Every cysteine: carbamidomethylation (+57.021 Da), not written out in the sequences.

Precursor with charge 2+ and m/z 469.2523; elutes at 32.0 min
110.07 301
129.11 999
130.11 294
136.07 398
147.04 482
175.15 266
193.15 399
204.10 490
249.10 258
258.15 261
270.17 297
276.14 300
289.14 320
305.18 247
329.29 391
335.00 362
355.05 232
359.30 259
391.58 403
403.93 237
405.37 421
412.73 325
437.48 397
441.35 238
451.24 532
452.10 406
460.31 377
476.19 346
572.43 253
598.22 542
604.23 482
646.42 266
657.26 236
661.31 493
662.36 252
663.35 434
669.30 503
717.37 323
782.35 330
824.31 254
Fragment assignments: y1+ at 147.04 | y2+ at 276.14 | y4+ at 476.19 | y5+ at 604.23 | y6+ at 717.37 | y6++ at 359.30 | y1-H2O+ at 129.11 | y2-H2O+ at 258.15 | a2+ at 193.15 | parent-H2O++ at 460.31 | imm(Y) at 136.07
Peptide call: GYIKAEEK (fairly high)
Mods: none
Chemical formula: C42H68N10O14
Explained intensity: 32%
Bonds covered: 5 of 7
Measured neutral mass: 936.490 Da
Order not shown by the fragments: G1-Y2, A5-E6

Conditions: The biological source of the sample is Mus musculus. The sample: material: foetal testis; time: embryonic day 16.5; genotype: wild type; treatment: benzonase; extract: anti-HA immunoprecipitation. The proteins had been digested by trypsin. Measured on Orbitrap Fusion Lumos (HCD). Fragment m/z values are accurate only to about 0.5.